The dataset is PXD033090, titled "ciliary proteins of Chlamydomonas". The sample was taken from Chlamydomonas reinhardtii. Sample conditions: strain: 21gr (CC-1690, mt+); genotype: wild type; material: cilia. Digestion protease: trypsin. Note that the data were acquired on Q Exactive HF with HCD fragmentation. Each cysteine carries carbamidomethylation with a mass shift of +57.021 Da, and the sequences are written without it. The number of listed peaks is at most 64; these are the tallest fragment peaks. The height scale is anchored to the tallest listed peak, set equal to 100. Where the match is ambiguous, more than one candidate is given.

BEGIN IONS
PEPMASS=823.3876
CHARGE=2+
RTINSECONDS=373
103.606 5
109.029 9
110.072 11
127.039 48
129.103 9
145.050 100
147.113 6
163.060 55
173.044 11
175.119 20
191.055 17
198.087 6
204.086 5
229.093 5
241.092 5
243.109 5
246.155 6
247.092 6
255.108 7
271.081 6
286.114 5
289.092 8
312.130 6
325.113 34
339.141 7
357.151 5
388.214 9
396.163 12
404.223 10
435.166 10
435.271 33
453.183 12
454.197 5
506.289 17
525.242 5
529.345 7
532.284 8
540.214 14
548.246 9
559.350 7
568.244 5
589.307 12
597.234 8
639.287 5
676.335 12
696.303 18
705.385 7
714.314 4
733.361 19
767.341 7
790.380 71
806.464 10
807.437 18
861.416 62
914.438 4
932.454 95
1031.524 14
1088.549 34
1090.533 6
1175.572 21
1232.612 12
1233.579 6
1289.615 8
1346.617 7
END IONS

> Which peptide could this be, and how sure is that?
- GAGGGGGGSGVAAGGSGGAGTAR (prob. 0.99)

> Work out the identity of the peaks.
932.45 y12, 790.38 y10, 861.42 y11, 1088.55 y14, 1175.57 y15, 175.12 y1, 733.36 y9, 696.30 b11-H2O, 540.21 b9-H2O, 1031.52 y13, 396.16 b7-H2O, 1232.61 y16, 676.34 y8, 589.31 y7, 453.18 b8-H2O, 404.22 y4, 532.28 y6, 597.23 b10-H2O, 1289.62 y17, 767.34 b12-H2O, 339.14 b6-H2O, 246.16 y2, 357.15 b6, 229.09 internal GGGG, 243.11 b4, 714.31 b11, 914.44 y12-H2O

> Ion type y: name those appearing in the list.
y1, y2, y4, y6, y7, y8, y9, y10, y11, y12, y13, y14, y15, y16 and y17.

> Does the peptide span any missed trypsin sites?
None were missed.

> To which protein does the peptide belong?
Uncharacterized protein (CHLRE_02g147750v5, A0A2K3E3S5), residues 869 to 891.

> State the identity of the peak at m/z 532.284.
The signal at m/z 532.284 is annotated y6: the last 6 residues (GAGTAR), charge 1+.